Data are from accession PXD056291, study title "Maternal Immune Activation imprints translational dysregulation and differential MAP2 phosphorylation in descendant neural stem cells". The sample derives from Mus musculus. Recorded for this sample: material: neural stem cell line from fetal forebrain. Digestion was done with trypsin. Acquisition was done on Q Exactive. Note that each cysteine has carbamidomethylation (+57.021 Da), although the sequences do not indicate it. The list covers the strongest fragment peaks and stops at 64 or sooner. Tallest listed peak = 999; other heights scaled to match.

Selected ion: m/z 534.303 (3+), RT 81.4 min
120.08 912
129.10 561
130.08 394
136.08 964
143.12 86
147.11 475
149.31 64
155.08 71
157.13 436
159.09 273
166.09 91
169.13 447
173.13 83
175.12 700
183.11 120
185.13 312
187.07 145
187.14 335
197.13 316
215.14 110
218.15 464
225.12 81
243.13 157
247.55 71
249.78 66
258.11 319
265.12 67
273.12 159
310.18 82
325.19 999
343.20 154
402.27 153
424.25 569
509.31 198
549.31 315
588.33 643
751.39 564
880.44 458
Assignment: LAPVQVLEYGEAIAK
P(correct): 99%
Molecular formula: C74H121N17O22
Cleavages seen: 8 of 14
Taxon: Mus musculus
Stretches of unproven order: L1-A2, P3-Q5, V6-L7, G10-E11, A12-I13
Fragment ions: 129.10 -> y_1-18, 136.08 -> Y immonium, 147.11 -> y_1, 157.13 -> a_2, 185.13 -> b_2, 218.15 -> y_2, 258.11 -> int(GEA), 325.19 -> int(PVQ), 402.27 -> y_4, 424.25 -> int(PVQV), 509.31 -> b_5, 588.33 -> y_6, 751.39 -> y_7, 880.44 -> y_8